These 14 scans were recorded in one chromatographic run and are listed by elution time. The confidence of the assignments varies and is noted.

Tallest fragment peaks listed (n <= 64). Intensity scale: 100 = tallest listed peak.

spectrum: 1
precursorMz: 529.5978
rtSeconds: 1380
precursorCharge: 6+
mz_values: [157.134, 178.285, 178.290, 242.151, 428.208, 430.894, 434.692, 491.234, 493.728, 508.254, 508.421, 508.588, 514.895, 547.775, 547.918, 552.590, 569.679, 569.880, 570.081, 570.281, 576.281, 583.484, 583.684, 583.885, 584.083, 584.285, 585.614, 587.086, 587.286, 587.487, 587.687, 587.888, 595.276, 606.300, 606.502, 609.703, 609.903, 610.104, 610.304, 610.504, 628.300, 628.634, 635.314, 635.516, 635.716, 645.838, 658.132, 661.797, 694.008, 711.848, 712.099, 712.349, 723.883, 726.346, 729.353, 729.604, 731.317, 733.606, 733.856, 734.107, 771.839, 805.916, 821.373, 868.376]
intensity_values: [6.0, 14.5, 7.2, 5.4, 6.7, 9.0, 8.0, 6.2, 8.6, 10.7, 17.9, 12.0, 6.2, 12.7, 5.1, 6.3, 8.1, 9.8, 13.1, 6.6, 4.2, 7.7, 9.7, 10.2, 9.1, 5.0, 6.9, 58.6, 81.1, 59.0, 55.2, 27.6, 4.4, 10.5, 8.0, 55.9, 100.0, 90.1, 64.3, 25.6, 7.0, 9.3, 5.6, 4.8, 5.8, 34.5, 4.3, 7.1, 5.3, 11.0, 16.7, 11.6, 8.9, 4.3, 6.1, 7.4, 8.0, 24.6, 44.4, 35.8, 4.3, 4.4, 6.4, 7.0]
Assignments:
  731.317 y6+
  868.376 y7+
  434.692 y7++
  491.234 y8++
  547.775 y9++
  645.838 y11++
  430.894 y11+++
  723.883 y13++
  508.254 y27^6
  242.151 b3+
  595.276 b17+++
  628.300 b18+++
  635.314 prec^5
  508.421 y27^6 iso1
  508.588 y27^6 iso2
  628.634 b18+++ iso1
  635.516 prec^5 iso1
  635.716 prec^5 iso2
Match: GAISGAHHVHQMAEHYGVPVILHTDHC(cam)AK - fairly confident
Explained intensity: 15%

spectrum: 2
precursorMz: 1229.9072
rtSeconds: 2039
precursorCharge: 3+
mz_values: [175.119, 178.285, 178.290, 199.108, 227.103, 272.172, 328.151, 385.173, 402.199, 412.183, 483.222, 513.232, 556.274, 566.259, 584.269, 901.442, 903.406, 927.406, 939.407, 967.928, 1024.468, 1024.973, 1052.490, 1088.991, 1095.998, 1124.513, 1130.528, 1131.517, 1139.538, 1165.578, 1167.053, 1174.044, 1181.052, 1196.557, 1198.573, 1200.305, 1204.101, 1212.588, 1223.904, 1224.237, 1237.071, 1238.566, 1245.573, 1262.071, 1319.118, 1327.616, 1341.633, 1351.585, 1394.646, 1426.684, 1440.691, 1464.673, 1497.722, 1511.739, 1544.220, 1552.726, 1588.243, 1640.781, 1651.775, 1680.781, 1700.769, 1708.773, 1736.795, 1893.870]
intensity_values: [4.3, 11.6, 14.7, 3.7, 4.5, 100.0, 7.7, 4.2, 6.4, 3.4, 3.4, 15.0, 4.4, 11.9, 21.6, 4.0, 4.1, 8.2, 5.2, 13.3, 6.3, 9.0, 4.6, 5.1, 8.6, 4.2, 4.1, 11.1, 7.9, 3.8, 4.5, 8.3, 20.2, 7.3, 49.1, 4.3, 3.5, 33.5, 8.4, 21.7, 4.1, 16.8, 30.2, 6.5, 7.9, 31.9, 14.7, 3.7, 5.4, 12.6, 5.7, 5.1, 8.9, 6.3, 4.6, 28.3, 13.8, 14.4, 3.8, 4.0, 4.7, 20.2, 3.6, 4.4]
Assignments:
  175.119 y1+
  272.172 y2+
  901.442 y8+
  1198.573 y11+
  1327.616 y12+
  1426.684 y13+
  1497.722 y14+
  1640.781 y15+
  1196.557 y21++
  1262.071 y22++
  1552.726 y27++
  1588.243 y28++
  1680.781 y30++
  199.108 b2+
  328.151 b3+
  385.173 b4+
  513.232 b5+
  584.269 b6+
  939.407 b9+
  1052.490 b10+
  1165.578 b11+
  903.406 b16++
  967.928 b17++
  1024.468 b18++
  1095.998 b19++
  1131.517 b20++
  1181.052 b21++
  1245.573 b22++
  1708.773 b31++
  1130.528 y20-NH3++
  1544.220 y27-NH3++
  1736.795 y31-NH3++
  566.259 b6-H2O+
  1237.071 b22-NH3++
  1464.673 b27-NH3++
  556.274 a6+
  1223.904 prec-H2O+++
  1224.237 prec-NH3+++
  227.103 PE internal
  412.183 PEGQ internal
  483.222 PEGQA internal
  1024.973 b18++ iso1
Match: TPEGQAPEEIIMDQHEEIE(me)AVEPEASAEQVDPR - tentative; or TPEGQAPEEIIMDQHEEIEAVE(me)PEASAEQVDPR - doubtful

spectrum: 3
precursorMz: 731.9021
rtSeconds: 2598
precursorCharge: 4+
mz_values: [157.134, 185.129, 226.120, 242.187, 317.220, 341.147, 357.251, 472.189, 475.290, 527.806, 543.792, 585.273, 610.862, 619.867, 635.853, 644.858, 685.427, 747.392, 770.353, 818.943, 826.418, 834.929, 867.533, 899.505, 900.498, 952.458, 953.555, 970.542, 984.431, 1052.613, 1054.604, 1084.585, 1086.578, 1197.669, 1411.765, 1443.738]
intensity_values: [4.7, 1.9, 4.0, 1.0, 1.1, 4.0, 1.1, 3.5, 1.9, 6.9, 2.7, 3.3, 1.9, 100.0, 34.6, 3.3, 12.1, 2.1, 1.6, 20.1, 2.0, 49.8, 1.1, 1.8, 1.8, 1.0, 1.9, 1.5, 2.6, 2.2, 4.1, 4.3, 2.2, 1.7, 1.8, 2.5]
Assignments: no ion series assigned
Match: not identified

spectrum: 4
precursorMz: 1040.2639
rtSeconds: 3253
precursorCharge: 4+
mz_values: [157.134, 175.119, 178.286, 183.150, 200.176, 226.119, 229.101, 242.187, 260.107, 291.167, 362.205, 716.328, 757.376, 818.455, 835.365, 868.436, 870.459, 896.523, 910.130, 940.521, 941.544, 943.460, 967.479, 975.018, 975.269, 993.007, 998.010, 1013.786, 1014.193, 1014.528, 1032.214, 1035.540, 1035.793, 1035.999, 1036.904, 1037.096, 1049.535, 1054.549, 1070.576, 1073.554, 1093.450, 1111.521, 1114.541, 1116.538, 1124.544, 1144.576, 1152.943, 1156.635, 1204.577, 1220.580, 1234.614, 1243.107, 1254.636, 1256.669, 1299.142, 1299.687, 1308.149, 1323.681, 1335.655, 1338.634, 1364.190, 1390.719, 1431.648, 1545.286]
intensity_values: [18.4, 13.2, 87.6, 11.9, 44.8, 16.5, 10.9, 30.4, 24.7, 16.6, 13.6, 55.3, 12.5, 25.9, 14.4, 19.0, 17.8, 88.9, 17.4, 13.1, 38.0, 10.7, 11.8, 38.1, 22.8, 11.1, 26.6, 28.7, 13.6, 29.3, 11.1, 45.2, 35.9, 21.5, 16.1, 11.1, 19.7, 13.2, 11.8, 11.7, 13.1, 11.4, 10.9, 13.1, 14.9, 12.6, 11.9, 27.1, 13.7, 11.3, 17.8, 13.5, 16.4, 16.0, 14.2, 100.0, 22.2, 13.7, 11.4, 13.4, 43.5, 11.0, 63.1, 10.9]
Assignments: no ion series assigned
Match: none found

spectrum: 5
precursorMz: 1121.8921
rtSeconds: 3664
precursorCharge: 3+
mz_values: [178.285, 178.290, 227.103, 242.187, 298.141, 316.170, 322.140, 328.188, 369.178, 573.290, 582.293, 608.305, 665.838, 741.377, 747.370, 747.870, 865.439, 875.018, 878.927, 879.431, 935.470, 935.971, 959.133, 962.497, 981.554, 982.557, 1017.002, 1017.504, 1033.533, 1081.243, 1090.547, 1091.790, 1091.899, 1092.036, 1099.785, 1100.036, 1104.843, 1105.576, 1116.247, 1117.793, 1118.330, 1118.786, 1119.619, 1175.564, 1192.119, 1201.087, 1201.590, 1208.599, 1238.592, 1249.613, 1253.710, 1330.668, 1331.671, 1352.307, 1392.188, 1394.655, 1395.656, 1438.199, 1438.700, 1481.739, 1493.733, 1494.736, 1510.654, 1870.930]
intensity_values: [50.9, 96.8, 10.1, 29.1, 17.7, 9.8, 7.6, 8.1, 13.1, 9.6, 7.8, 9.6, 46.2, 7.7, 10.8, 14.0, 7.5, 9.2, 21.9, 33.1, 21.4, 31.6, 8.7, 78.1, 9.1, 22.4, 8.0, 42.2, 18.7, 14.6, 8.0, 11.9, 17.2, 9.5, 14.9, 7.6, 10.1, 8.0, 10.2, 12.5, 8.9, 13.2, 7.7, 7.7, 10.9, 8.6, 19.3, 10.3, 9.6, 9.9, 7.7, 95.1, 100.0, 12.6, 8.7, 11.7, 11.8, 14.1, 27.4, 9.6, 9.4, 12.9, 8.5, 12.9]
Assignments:
  1208.599 y9+
  1494.736 y13+
  747.870 y13++
  1201.590 y22++
  1331.671 y24++
  962.497 b8+
  935.470 b17++
  1100.036 y20-NH3++
  1249.613 y23-NH3++
  935.971 b17++ iso1
Match: AENLHHFLDAGVLEVHSSAGAWQASPMR(me)YR - doubtful

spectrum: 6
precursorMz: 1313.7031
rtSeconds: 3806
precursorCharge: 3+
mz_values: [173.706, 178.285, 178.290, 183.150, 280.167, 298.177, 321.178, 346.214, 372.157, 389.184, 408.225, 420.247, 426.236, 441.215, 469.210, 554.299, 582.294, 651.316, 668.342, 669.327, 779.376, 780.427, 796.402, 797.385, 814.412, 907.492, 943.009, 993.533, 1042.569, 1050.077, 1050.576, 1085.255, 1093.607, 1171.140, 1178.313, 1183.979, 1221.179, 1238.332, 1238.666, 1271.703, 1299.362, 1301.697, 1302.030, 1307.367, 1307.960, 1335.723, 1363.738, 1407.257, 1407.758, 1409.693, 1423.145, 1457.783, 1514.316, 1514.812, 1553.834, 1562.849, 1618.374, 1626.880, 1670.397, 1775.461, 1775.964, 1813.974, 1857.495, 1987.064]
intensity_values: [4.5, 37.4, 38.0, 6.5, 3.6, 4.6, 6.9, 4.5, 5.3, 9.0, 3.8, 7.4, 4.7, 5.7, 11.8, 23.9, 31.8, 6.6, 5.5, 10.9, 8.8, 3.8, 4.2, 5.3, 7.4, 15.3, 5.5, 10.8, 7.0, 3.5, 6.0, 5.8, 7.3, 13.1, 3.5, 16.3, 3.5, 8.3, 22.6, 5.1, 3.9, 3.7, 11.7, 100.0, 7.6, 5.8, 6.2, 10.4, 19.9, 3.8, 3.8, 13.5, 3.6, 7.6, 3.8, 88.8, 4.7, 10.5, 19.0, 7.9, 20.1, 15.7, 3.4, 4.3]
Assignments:
  321.178 y3+
  420.247 y4+
  780.427 y7+
  1813.974 y17+
  907.492 y17++
  943.009 y18++
  993.533 y19++
  1050.077 y20++
  1171.140 y22++
  1363.738 y26++
  1407.257 y27++
  1457.783 y28++
  1514.316 y29++
  1562.849 y30++
  1626.880 y31++
  1670.397 y32++
  1775.461 y34++
  1183.979 y34+++
  1238.332 y35+++
  389.184 b3+
  814.412 b7+
  1553.834 y30-H2O++
  1618.374 y31-NH3++
  372.157 b3-NH3+
  469.210 b4-NH3+
  582.294 b5-NH3+
  668.342 b6-H2O+
  669.327 b6-NH3+
  796.402 b7-H2O+
  797.385 b7-NH3+
  1307.367 prec-H2O+++
  280.167 PLS-H2O internal
  298.177 PLS internal
  346.214 FVV internal
  426.236 PLSQ internal
  1050.576 y20++ iso1
  1238.666 y35+++ iso1
  1407.758 y27++ iso1
  1514.812 y29++ iso1
  1775.964 y34++ iso1
Match: QPYPLSQPLTSGQTVEIITAPGARPNAAWLNFVVSSK with an M+1 precursor - fairly confident
Explained intensity: 72%

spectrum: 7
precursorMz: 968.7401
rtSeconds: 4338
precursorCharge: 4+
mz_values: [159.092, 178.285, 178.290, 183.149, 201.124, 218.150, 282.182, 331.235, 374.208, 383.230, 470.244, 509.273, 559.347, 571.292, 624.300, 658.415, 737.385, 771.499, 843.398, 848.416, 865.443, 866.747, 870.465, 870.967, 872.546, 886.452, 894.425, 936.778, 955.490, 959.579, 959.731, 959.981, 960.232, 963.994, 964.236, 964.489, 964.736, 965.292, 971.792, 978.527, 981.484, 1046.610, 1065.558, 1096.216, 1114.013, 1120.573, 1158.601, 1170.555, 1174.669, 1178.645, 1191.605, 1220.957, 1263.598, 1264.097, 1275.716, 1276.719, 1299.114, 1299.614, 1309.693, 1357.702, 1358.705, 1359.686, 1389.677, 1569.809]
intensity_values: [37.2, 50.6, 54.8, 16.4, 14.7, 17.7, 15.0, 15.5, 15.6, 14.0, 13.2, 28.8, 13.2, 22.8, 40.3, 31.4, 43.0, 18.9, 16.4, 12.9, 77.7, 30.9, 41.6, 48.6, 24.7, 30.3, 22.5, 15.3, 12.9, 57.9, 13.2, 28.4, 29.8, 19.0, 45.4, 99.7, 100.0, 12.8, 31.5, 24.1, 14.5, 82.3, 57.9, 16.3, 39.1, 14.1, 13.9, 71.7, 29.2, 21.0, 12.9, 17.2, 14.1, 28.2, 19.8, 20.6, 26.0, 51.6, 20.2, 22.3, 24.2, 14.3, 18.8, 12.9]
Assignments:
  218.150 y2+
  331.235 y3+
  559.347 y5+
  658.415 y6+
  771.499 y7+
  872.546 y8+
  959.579 y9+
  1046.610 y10+
  1174.669 y11+
  1275.716 y12+
  1389.677 b11+
  1114.013 b18++
  1170.555 b19++
  1263.598 b20++
  1299.114 b21++
  971.792 b24+++
  201.124 y2-NH3+
  964.236 prec-H2O++++
  964.489 prec-NH3++++
  374.208 IYP internal
  159.092 imm(W)
  964.736 prec-NH3++++ iso1
  1264.097 b20++ iso1
  1276.719 y12+ iso1
  1299.614 b21++ iso1
Match: E(me)FEQIYPKPGWVEHDPMEIWATQSSTLVEVLAK - doubtful; or EFE(me)QIYPKPGWVEHDPMEIWATQSSTLVEVLAK - doubtful

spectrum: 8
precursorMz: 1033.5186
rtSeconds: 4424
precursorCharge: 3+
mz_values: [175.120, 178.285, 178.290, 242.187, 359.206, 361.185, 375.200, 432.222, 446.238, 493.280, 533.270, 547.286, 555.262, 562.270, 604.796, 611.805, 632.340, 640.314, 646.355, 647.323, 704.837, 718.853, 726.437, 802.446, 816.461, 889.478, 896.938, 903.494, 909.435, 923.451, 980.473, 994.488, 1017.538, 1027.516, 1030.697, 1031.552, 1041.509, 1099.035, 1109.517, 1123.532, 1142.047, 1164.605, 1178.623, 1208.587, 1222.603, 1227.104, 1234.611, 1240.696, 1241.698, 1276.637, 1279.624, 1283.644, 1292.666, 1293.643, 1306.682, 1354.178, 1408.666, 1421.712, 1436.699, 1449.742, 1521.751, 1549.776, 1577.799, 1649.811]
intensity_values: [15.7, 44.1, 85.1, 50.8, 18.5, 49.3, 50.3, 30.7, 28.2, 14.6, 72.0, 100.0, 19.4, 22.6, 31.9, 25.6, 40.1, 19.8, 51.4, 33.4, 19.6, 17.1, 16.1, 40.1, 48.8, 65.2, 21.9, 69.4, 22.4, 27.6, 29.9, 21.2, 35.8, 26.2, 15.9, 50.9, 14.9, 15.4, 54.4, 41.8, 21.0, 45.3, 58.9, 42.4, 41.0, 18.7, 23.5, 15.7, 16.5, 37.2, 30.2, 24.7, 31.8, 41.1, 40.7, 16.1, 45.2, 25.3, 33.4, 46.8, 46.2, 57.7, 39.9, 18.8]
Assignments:
  175.120 y1+
  375.200 y3+
  446.238 y4+
  547.286 y5+
  646.355 y6+
  816.461 y8+
  903.494 y9+
  1031.552 y10+
  1178.623 y11+
  1306.682 y12+
  1449.742 y13+
  1577.799 y14+
  493.280 b4+
  909.435 b8+
  980.473 b9+
  1109.517 b10+
  555.262 b10++
  1208.587 b11+
  604.796 b11++
  1279.624 b12+
  640.314 b12++
  1408.666 b13+
  704.837 b13++
  1521.751 b14+
  1649.811 b15+
  896.938 b16++
  1142.047 b20++
  1227.104 b22++
  1276.637 b23++
  1027.516 prec-H2O+++
  1549.776 prec++
Match: HEIISEAEAEVAEIQE(me)QFQSGLVTAGE(me)R - fairly confident
Explained intensity: 52%

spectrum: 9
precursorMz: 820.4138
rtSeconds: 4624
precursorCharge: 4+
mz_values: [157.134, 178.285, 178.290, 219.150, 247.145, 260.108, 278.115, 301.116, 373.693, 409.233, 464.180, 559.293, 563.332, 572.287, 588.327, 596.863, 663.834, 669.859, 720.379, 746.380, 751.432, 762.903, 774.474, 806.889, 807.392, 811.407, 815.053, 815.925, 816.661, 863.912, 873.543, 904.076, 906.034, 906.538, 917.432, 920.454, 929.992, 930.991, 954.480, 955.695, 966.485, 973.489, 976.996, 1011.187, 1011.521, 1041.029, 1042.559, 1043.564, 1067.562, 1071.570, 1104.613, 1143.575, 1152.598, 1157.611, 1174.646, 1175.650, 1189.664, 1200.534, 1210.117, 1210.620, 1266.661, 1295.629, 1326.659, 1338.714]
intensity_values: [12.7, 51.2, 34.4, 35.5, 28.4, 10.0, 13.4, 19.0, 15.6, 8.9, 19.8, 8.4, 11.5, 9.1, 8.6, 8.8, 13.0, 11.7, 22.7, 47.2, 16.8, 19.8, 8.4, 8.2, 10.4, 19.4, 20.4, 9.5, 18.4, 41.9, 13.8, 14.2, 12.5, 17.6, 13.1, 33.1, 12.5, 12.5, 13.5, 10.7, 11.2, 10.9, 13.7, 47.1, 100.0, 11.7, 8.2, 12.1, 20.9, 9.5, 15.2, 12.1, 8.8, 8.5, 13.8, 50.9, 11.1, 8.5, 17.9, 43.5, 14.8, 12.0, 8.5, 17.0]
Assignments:
  409.233 y3+
  1200.534 y10+
  806.889 y14++
  863.912 y15++
  920.454 y16++
  976.996 y17++
  1041.029 y18++
  954.480 b9+
  1067.562 b10+
  1326.659 b12+
  663.834 b12++
  720.379 b13++
  807.392 y14++ iso1
Match: SLIAGHMTE(me)IMQLLNLDLADDSLMETPHR - tentative

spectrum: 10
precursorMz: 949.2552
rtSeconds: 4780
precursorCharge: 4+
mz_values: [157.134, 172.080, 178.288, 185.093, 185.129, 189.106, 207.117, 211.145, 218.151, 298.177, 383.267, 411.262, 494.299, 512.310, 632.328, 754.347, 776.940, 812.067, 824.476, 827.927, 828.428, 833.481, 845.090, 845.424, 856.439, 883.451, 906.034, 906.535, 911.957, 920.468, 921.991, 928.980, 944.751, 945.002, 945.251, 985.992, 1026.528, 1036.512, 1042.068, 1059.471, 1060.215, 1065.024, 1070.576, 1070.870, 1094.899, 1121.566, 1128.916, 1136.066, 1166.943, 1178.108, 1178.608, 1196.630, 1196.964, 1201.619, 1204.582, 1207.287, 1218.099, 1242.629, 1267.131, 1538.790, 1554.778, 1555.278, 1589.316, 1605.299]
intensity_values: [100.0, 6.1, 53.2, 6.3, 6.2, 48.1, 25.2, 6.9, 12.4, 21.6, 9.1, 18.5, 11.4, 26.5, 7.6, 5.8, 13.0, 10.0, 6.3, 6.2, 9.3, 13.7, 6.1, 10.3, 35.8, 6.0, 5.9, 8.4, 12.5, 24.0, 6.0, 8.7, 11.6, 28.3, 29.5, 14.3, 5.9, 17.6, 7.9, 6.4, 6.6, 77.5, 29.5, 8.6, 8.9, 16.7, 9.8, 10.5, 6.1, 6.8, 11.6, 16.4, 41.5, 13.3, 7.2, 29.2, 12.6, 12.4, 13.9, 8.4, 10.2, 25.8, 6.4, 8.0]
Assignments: no ion series assigned
Match: not identified

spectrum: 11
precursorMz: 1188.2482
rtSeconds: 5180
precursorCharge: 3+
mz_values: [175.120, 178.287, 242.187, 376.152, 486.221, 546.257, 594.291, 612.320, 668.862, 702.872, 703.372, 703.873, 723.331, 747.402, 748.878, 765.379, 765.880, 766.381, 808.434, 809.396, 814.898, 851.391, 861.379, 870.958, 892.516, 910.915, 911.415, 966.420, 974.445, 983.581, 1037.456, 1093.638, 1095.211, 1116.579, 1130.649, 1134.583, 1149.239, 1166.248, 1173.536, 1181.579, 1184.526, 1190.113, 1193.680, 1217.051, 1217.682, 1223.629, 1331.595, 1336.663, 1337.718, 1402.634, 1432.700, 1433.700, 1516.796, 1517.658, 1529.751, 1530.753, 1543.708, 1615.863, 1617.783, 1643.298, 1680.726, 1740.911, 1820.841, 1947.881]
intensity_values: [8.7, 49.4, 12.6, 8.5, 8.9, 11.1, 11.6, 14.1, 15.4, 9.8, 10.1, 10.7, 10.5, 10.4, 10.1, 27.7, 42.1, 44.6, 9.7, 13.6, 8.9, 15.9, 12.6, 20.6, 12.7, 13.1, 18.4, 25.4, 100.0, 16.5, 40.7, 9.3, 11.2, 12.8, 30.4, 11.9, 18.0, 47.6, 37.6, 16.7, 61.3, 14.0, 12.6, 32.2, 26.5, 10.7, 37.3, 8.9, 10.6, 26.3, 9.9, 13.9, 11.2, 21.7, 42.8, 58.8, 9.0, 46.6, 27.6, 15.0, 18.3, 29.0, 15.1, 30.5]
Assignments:
  175.120 y1+
  594.291 y4+
  723.331 y5+
  851.391 y6+
  966.420 y7+
  1037.456 y8+
  1184.526 y9+
  1331.595 y10+
  1402.634 y11+
  1517.658 y12+
  1680.726 y13+
  1947.881 y16+
  974.445 y16++
  1173.536 y20++
  1217.051 y21++
  983.581 b9+
  1130.649 b10+
  1217.682 b11+
  1516.796 b14+
  1615.863 b15+
  808.434 b15++
  1116.579 b21++
  1190.113 b22++
  242.187 LK internal
  546.257 PGLYD internal
Match: LLKGEDITLFSPSDVPGLYDAFFADQEEFE(me)R - tentative; or LLKGEDITLFSPSDVPGLYDAFFADQEE(me)FER - tentative

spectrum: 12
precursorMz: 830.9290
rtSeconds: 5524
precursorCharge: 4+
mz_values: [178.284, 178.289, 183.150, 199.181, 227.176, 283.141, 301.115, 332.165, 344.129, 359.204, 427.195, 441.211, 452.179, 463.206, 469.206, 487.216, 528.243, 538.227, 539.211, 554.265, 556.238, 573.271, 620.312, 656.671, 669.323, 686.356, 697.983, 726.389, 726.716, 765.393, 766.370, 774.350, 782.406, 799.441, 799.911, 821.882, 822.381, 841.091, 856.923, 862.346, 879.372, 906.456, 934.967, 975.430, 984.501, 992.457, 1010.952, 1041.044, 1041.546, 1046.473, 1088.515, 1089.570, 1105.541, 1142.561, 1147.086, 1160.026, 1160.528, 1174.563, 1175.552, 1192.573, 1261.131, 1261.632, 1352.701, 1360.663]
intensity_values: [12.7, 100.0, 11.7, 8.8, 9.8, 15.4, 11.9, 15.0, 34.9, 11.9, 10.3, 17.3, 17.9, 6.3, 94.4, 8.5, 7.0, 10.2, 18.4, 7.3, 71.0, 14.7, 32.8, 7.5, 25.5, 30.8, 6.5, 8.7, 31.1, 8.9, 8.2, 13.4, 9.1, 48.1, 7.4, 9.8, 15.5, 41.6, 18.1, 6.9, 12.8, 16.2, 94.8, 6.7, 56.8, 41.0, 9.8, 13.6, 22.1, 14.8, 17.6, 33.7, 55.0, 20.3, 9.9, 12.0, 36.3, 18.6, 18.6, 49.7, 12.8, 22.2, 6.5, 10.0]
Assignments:
  856.923 y14++
  906.456 y15++
  934.967 y16++
  984.501 y17++
  656.671 y17+++
  1041.044 y18++
  1089.570 y19++
  726.716 y19+++
  1147.086 y20++
  1261.131 y22++
  841.091 y22+++
  227.176 b2+
  573.271 b5+
  686.356 b6+
  799.441 b7+
  1142.561 b10+
  1352.701 b12+
  1192.573 y10-NH3+
  199.181 a2+
  301.115 QGD internal
  344.129 PMD internal
  554.265 PMDPI internal
  1041.546 y18++ iso1
  1261.632 y22++ iso1
Match: IIAC(cam)DLLPMDPIVGVDFLQGDFRDELVMK with an M+1 precursor - fairly confident
Explained intensity: 43%

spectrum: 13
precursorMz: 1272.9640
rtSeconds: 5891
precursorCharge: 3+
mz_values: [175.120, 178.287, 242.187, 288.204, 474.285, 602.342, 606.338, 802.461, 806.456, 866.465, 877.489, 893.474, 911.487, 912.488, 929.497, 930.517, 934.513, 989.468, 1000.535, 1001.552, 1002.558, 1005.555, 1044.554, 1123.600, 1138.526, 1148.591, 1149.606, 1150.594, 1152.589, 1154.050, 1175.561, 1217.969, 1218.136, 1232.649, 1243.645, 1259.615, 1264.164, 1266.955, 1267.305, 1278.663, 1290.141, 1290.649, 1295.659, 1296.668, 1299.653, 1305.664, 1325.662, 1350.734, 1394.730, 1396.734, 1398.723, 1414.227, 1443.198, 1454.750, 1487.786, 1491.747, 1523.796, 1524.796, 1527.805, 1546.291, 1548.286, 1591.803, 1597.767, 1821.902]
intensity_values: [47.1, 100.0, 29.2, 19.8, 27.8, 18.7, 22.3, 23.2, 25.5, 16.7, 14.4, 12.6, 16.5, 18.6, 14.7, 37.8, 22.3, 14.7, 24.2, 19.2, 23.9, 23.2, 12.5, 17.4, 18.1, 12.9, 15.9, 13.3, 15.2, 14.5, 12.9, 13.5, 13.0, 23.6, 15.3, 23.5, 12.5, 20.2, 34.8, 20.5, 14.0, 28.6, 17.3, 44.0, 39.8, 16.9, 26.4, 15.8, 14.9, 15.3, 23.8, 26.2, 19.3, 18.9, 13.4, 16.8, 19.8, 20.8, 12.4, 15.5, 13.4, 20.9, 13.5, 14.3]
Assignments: no ion series assigned
Match: no peptide assigned

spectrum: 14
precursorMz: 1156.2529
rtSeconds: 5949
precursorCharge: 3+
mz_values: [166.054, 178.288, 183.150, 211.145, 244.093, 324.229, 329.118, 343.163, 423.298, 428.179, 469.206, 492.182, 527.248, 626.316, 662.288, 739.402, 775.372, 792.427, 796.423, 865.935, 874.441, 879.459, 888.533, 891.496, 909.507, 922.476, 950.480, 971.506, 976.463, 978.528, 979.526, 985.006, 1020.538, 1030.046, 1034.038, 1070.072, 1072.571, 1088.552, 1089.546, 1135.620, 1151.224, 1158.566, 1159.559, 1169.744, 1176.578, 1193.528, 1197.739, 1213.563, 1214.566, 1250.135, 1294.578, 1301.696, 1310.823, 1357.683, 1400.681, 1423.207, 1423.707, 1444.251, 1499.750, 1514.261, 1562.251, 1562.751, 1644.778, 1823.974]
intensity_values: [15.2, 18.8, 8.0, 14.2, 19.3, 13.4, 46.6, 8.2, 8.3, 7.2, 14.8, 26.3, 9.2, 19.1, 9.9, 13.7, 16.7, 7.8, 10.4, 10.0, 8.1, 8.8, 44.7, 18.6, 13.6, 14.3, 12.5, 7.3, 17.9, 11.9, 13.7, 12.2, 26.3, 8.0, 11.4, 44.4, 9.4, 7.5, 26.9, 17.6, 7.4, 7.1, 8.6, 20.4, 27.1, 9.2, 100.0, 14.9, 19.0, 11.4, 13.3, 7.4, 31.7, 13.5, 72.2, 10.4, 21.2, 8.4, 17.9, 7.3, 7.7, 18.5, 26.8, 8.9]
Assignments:
  166.054 y1+
  329.118 y2+
  492.182 y3+
  662.288 y5+
  775.372 y6+
  874.441 y7+
  1400.681 y12+
  1499.750 y13+
  976.463 b9+
  1089.546 b10+
  1176.578 b11+
  1644.778 b16+
  909.507 y8-CH4SO+
  1158.566 b11-H2O+
  1159.559 b11-NH3+
  324.229 PII internal
  343.163 QDV internal
  423.298 PIIV internal
  428.179 PSQD internal
  469.206 PANGE internal
  527.248 PSQDV internal
  626.316 PSQDVV internal
Match: ALMMSTNNILSPANGEPIIVPSQDVVLGLYYM(ox) - fairly confident
Explained intensity: 38%

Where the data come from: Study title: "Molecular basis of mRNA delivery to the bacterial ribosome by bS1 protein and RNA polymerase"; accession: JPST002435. Sample species: Escherichia coli. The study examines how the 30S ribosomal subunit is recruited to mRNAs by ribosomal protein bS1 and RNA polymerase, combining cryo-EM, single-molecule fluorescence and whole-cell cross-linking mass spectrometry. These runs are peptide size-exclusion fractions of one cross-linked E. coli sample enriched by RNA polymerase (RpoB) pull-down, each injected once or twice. Conditions of this sample: fraction: peptide SEC fraction 5. Protease: trypsin. The fragmentation method was HCD, and the measurements were made on Orbitrap Fusion Lumos.